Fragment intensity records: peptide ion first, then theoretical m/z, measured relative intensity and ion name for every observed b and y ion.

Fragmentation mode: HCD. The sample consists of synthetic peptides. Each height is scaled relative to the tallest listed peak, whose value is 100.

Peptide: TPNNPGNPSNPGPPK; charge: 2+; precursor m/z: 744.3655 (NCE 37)
<peaks>
[147.113,3] "y1+"
[199.108,19] "b2+"
[244.166,17] "y2+"
[313.151,9] "b3+"
[341.218,62] "y3+"
[397.214,2] "y8++"
[398.240,14] "y4+"
[427.194,23] "b4+"
[495.293,100] "y5+"
[524.246,1] "b5+"
[531.272,6] "y11++"
[581.268,2] "b6+"
[609.336,9] "y6+"
[693.842,1] "y14++"
[695.311,6] "b7+"
[696.367,5] "y7+"
[793.420,58] "y8+"
[879.396,1] "b9+"
[907.463,9] "y9+"
[964.485,12] "y10+"
[993.438,2] "b10+"
[1061.537,44] "y11+"
[1147.513,1] "b12+"
[1175.580,5] "y12+"
[1289.623,2] "y13+"
</peaks>

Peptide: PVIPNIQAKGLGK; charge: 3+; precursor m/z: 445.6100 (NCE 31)
<peaks>
[147.113,63] "y1+"
[159.113,6] "y3++"
[197.128,66] "b2+"
[204.134,21] "y2+"
[310.213,24] "b3+"
[317.218,14] "y3+"
[374.240,10] "y4+"
[407.265,5] "b4+"
[464.782,7] "y9++"
[502.335,9] "y5+"
[513.309,100] "y10++"
[521.308,60] "b5+"
[569.851,26] "y11++"
[573.372,18] "y6+"
[619.385,4] "y12++"
[634.392,9] "b6+"
[701.430,18] "y7+"
[814.515,7] "y8+"
[928.557,8] "y9+"
[1025.610,5] "y10+"
</peaks>

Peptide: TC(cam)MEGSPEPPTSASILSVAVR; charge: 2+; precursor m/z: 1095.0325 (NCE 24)
<peaks>
[345.224,19] "y3+"
[522.169,8] "b4+"
[531.325,15] "y5+"
[649.377,32] "y13++"
[666.222,18] "b6+"
[762.425,33] "y15++"
[805.941,14] "y16++"
[844.525,13] "y8+"
[892.318,14] "b8+"
[964.493,9] "y19++"
[1200.695,9] "y12+"
[1297.747,100] "y13+"
[1523.843,69] "y15+"
</peaks>

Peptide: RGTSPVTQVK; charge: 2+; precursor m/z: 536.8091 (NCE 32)
<peaks>
[147.113,52] "y1+"
[246.181,41] "y2+"
[250.135,12] "b5++"
[299.669,7] "b6++"
[350.193,20] "b7++"
[374.240,7] "y3+"
[402.210,10] "b4+"
[414.222,37] "b8++"
[475.287,11] "y4+"
[598.331,48] "b6+"
[671.409,6] "y6+"
[699.378,23] "b7+"
[827.437,100] "b8+"
[926.505,40] "b9+"
</peaks>

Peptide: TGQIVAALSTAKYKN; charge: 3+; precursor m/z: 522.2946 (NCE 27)
<peaks>
[131.081,12] "y2++"
[133.061,14] "y1+"
[159.076,30] "b2+"
[261.156,6] "y2+"
[287.135,68] "b3+"
[312.179,1] "y5++"
[362.703,3] "y6++"
[400.219,18] "b4+"
[406.219,10] "y7++"
[424.219,5] "y3+"
[462.761,13] "y8++"
[498.280,23] "y9++"
[499.287,6] "b5+"
[533.798,66] "y10++"
[552.314,7] "y4+"
[570.325,2] "b6+"
[583.332,100] "y11++"
[623.351,10] "y5+"
[639.874,70] "y12++"
[641.362,4] "b7+"
[703.904,15] "y13++"
[724.399,15] "y6+"
[732.414,18] "y14++"
[754.446,1] "b8+"
[811.431,28] "y7+"
[924.515,9] "y8+"
[995.552,8] "y9+"
[1066.589,10] "y10+"
[1165.658,3] "y11+"
</peaks>

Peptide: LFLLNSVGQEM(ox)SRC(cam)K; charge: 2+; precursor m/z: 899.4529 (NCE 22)
<peaks>
[261.160,55] "b2+"
[307.143,13] "y2+"
[374.244,59] "b3+"
[463.245,12] "y3+"
[550.277,15] "y4+"
[601.371,15] "b5+"
[656.293,18] "y11++"
[688.403,21] "b6+"
[712.835,26] "y12++"
[769.377,86] "y13++"
[842.911,14] "y14++"
[1011.435,100] "y8+"
[1110.503,36] "y9+"
[1197.535,31] "y10+"
[1311.578,48] "y11+"
</peaks>

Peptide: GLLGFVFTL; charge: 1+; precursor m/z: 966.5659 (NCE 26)
<peaks>
[171.113,3] "b2+"
[233.150,15] "y2+"
[284.197,8] "b3+"
[341.218,16] "b4+"
[380.218,18] "y3+"
[479.286,11] "y4+"
[488.287,81] "b5+"
[587.355,100] "b6+"
[626.355,6] "y5+"
[683.376,7] "y6+"
[734.424,43] "b7+"
[796.460,13] "y7+"
[835.471,35] "b8+"
</peaks>

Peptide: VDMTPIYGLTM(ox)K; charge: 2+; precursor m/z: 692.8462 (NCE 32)
<peaks>
[147.113,15] "y1+"
[215.103,42] "b2+"
[294.148,8] "y2+"
[346.143,22] "b3+"
[395.196,18] "y3+"
[447.191,17] "b4+"
[469.754,27] "y8++"
[508.280,4] "y4+"
[520.278,4] "y9++"
[565.301,24] "y5+"
[728.365,43] "y6+"
[841.449,9] "y7+"
[938.502,100] "y8+"
[1039.549,13] "y9+"
[1170.590,6] "y10+"
[1285.617,5] "y11+"
</peaks>

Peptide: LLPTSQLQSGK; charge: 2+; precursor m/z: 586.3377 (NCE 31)
<peaks>
[147.113,5] "y1+"
[204.134,1] "y2+"
[227.175,8] "b2+"
[291.166,3] "y3+"
[419.225,3] "y4+"
[424.727,1] "y8++"
[473.254,100] "y9++"
[529.796,2] "y10++"
[532.309,3] "y5+"
[660.367,3] "y6+"
[747.400,14] "y7+"
[848.447,11] "y8+"
[945.500,32] "y9+"
</peaks>

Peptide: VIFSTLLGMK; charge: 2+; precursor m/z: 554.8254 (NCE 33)
<peaks>
[147.113,5] "y1+"
[213.160,29] "b2+"
[278.153,2] "y2+"
[335.175,14] "y3+"
[360.228,2] "b3+"
[448.259,10] "y4+"
[448.749,1] "y8++"
[561.343,5] "y5+"
[662.391,10] "y6+"
[749.423,28] "y7+"
[896.491,100] "y8+"
[1009.575,7] "y9+"
</peaks>